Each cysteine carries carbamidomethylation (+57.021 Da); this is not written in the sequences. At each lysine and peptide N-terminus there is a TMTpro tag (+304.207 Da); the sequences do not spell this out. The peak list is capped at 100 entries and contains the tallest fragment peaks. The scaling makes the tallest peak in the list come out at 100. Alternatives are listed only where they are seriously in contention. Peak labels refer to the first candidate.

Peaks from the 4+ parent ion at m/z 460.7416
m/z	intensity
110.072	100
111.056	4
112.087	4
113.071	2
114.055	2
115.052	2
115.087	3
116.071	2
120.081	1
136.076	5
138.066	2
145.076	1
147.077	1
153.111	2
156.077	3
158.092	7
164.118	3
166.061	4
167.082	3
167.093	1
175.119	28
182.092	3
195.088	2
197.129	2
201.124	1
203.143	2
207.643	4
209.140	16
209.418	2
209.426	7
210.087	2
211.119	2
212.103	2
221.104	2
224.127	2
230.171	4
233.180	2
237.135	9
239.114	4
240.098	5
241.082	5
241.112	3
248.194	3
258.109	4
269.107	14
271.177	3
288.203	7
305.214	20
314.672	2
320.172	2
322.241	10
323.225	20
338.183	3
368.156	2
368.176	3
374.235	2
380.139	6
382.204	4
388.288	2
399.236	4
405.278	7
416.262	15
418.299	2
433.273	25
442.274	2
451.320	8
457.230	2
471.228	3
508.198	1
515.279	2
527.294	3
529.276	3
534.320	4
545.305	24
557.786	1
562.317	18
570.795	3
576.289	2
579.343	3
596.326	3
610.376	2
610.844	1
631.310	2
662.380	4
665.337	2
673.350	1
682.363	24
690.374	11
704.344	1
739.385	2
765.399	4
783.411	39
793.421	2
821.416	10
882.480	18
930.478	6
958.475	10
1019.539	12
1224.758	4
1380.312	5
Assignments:
| m/z | ion |
|---|---|
| 110.07 | imm. H |
| 112.09 | imm. R-NH3 |
| 158.09 | y1-NH3 |
| 175.12 | y1 |
| 201.12 | internal-VT |
| 209.14 | internal-HV-CO |
| 211.12 | internal-TH-CO |
| 221.10 | internal-TH-H2O |
| 237.14 | internal-HV |
| 239.11 | internal-TH |
| 240.10 | internal-EQ-H2O |
| 241.11 | internal-MH-CO |
| 258.11 | internal-EQ |
| 269.11 | internal-MH |
| 271.18 | y2-NH3 |
| 288.20 | y2 |
| 305.21 | whole tag |
| 320.17 | internal-HVT-H2O |
| 338.18 | internal-HVT |
| 368.16 | internal-THE |
| 368.18 | internal-MHV |
| 399.24 | y3-NH3 |
| 405.28 | a1 |
| 416.26 | y3 |
| 433.27 | b1 |
| 471.23 | b5-NH3 2+ |
| 527.29 | y4-H2O |
| 529.28 | b6 2+ |
| 534.32 | a2 |
| 545.31 | y4 |
| 562.32 | b2 |
| 570.80 | b7-H2O 2+ |
| 631.31 | y10-NH3 2+ |
| 662.38 | a3 |
| 665.34 | y5-NH3 |
| 673.35 | b3-NH3 |
| 682.36 | y5 |
| 690.37 | b3 |
| 704.34 | y11 2+ |
| 765.40 | y6-H2O |
| 783.41 | y6 |
| 793.42 | a4 |
| 821.42 | b4 |
| 882.48 | y7 |
| 930.48 | a5 |
| 958.48 | b5 |
| 1019.54 | y8 |
ID: QEQMHVTHEQIR
Confidence: very strong, 99%
Other contenders: n/a
PTMs: only the fixed ones | Calculated mass: 1838.9382 Da | Matched intensity: 74% | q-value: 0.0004 | Species: Homo sapiens | Measured neutral mass: 1838.937 Da | Residues whose order the peaks leave open: none

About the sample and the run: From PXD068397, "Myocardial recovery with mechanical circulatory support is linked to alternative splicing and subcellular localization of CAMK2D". Taxonomy: Homo sapiens. Proteins were digested with trypsin. Spectra were acquired on Q Exactive HF-X. The peak lists were processed by MaxQuant, which moves fragments of known charge to their 1+ m/z.